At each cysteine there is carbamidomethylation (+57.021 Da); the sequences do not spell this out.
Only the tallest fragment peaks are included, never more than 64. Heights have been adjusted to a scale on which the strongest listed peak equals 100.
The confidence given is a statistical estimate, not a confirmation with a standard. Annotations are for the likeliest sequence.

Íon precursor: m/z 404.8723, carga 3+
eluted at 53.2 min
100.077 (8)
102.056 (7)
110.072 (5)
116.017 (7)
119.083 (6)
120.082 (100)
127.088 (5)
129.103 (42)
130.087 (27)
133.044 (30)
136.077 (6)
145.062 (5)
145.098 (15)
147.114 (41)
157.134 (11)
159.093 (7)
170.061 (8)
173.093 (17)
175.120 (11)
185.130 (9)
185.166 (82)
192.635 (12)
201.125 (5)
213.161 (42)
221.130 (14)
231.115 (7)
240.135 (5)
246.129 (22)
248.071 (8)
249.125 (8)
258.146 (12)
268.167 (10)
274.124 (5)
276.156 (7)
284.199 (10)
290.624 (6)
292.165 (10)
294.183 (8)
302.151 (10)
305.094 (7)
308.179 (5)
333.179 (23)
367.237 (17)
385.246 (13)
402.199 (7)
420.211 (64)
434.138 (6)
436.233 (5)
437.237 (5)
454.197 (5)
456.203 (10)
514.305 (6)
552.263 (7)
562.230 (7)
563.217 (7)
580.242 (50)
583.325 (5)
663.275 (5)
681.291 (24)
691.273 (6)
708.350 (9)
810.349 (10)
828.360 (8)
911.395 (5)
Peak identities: E immonium = 102.06, F immonium = 120.08, y1-H2O = 129.10, y1-NH3 = 130.09, C(cam) immonium = 133.04, internal-SG = 145.06, internal-AT-CO = 145.10, y1 = 147.11, internal-IA-CO = 157.13, internal-AT = 173.09, internal-IA = 185.13, a2 = 185.17, b2 = 213.16, internal-TF-CO = 221.13, internal-TF-H2O = 231.12, internal-CS = 248.07, internal-TF = 249.13, y2-H2O = 258.15, y2 = 276.16, b3 = 284.20, y5^2 = 290.62, internal-CSG = 305.09, y3 = 333.18, b4-H2O = 367.24, b4 = 385.25, y4-H2O = 402.20, y4 = 420.21, internal-CSGE = 434.14, y8-H2O^2 = 456.20, b5-H2O = 514.31, y5-H2O = 562.23, y5-NH3 = 563.22, y5 = 580.24, y6-H2O = 663.28, y6 = 681.29, y7-H2O = 810.35, y7 = 828.36, y8-H2O = 911.40
Putative IDs: {"VIATFTCSGEK": 0.99}
PTMs: only the fixed ones | Formula: C52H85N13O18S | Bond coverage: 9 of 10 | Species: Homo sapiens | Stretches of unproven order: V1-I2

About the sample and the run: Sample source (organism): Homo sapiens. Sample conditions: method: Q Exactive, LC-MS/MS. Peptides were produced with trypsin as the protease. Fragment ions were generated by HCD.